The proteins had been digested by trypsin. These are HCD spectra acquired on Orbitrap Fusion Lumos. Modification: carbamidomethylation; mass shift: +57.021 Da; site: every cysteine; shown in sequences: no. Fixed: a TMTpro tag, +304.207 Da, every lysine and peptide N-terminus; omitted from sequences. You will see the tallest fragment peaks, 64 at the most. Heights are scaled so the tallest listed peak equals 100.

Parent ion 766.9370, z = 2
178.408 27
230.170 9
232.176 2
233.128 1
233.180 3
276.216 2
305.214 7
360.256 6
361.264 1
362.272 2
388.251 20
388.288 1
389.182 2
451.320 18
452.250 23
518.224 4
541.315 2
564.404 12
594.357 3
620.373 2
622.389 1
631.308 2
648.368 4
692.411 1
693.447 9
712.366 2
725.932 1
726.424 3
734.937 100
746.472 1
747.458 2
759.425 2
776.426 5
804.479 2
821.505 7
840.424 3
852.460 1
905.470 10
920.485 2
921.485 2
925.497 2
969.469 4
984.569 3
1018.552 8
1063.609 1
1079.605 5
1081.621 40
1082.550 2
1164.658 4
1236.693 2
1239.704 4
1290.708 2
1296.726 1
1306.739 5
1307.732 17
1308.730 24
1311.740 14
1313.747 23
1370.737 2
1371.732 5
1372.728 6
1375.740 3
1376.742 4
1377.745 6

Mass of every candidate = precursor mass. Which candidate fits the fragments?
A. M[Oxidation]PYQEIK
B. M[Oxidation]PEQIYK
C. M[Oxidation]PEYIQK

A, which is M[Oxidation]PYQEIK.

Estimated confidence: 99%
Fragment matches:
mz,ion
305.21,tag ion
389.18,internal-PYQ
451.32,y(1)
452.25,b(1)
518.22,internal-PYQE
541.32,y(6)^2
564.40,y(2)
631.31,internal-PYQEI
648.37,b(3)-64
693.45,y(3)
712.37,b(3)
734.94,prec-64^2
776.43,b(4)-64
804.48,y(4)-17
821.51,y(4)
840.42,b(4)
905.47,b(5)-64
969.47,b(5)
984.57,y(5)
1018.55,b(6)-64
1063.61,y(6)-18
1081.62,y(6)
1082.55,b(6)